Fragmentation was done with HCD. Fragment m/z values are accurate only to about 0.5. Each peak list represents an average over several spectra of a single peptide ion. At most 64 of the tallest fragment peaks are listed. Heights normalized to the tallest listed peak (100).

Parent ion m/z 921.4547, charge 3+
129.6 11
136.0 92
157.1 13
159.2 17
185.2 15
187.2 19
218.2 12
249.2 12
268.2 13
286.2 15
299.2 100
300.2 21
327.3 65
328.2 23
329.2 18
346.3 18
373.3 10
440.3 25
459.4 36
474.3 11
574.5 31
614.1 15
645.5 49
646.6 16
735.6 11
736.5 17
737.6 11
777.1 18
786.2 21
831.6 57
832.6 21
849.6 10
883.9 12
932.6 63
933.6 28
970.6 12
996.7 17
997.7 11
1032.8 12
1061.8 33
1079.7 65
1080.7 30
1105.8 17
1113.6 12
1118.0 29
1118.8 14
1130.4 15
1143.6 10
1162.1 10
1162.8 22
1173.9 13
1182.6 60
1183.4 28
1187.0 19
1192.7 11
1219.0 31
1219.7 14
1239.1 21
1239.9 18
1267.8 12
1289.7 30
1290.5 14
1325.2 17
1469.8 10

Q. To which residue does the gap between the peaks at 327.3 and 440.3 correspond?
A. For a gap of 113.0, the match is leucine or isoleucine (L/I), with residue mass 113.1.

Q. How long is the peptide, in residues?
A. It contains 23 residues.

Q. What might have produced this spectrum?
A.
1. YYLLM(ox)NRPEASDTLFTWADLQAK (99%)

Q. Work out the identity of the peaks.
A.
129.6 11 unknown
136.0 92 Imm-Y
157.1 13 unknown
159.2 17 Imm-W
185.2 15 unknown
187.2 19 unknown
218.2 12 y2
249.2 12 unknown
268.2 13 unknown
286.2 15 unknown
299.2 100 a2
300.2 21 unknown
327.3 65 b2
328.2 23 unknown
329.2 18 unknown
346.3 18 y3
373.3 10 unknown
440.3 25 b3
459.4 36 y4
474.3 11 unknown
574.5 31 y5
614.1 15 unknown
645.5 49 y6
646.6 16 y6 M+1
735.6 11 b12++
736.5 17 unknown
737.6 11 unknown
777.1 18 b13-H2O++
786.2 21 b13++
831.6 57 y7
832.6 21 y7 M+1
849.6 10 unknown
883.9 12 unknown
932.6 63 y8
933.6 28 y8 M+1
970.6 12 b7
996.7 17 unknown
997.7 11 unknown
1032.8 12 unknown
1061.8 33 unknown
1079.7 65 y9
1080.7 30 y9 M+1
1105.8 17 y19++
1113.6 12 unknown
1118.0 29 unknown
1118.8 14 unknown
1130.4 15 unknown
1143.6 10 b19-H2O++
1162.1 10 y20++
1162.8 22 unknown
1173.9 13 unknown
1182.6 60 unknown
1183.4 28 unknown
1187.0 19 unknown
1192.7 11 y10
1219.0 31 y21++
1219.7 14 unknown
1239.1 21 unknown
1239.9 18 unknown
1267.8 12 b10
1289.7 30 unknown
1290.5 14 unknown
1325.2 17 unknown
1469.8 10 b12

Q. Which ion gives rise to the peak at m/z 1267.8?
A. The signal at m/z 1267.8 is annotated b10: the first 10 residues (YYLLMNRPEA), charge 1+.